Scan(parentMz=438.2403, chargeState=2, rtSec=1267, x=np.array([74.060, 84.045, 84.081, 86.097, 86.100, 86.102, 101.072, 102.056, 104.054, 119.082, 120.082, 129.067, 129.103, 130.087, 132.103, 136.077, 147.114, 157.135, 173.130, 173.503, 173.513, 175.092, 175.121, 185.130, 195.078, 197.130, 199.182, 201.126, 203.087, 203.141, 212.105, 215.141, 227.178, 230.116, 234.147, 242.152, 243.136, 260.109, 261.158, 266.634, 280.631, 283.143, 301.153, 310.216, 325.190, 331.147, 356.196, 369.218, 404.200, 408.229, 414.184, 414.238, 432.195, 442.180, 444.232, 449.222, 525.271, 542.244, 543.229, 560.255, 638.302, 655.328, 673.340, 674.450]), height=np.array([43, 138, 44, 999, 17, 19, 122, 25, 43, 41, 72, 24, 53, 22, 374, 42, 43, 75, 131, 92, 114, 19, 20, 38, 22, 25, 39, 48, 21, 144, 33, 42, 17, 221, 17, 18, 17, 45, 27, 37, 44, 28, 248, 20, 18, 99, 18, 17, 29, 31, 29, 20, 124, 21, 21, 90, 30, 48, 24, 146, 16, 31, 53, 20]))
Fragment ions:
  74.060 a1
  84.045 Imm-Q-NH3
  86.097 Imm-L/I
  101.072 Imm-Q
  104.054 Imm-M
  132.103 y1
  175.092 int AM-CO
  185.130 y2-H2O
  203.087 int AM
  203.141 y2
  212.105 b2-H2O
  230.116 b2
  242.152 int QL
  260.109 int MQ
  283.143 b3-H2O
  301.153 b3
  331.147 int QAM
  404.200 a4
  414.184 b4-H2O
  432.195 b4
  444.232 int AMQL
  542.244 b5-H2O
  543.229 b5-NH3
  560.255 b5
  655.328 b6-H2O
  673.340 b6
Likeliest peptide: TQAMQLAL (prob. 99%)
Mods: none | Theoretical neutral mass: 874.4582 Da | Precursor mass error: +8.9 ppm | Bonds covered: 6 of 7 | From protein: 5-methyltetrahydropteroyltriglutamate--homocysteine methyltransferase (MET6, P05694) | Taxon: Saccharomyces cerevisiae | Observed mass: 874.466 Da | Termini: one end was not made by the enzyme

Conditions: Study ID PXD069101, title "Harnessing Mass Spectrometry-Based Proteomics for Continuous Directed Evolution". Origin (species): Saccharomyces cerevisiae. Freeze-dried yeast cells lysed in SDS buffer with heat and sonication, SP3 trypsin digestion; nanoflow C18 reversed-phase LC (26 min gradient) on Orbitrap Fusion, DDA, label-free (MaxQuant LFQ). The sample: method: nano C18 LC, Orbitrap Fusion DDA, label-free. Proteolytic enzyme: trypsin. Which fragmentation method? HCD.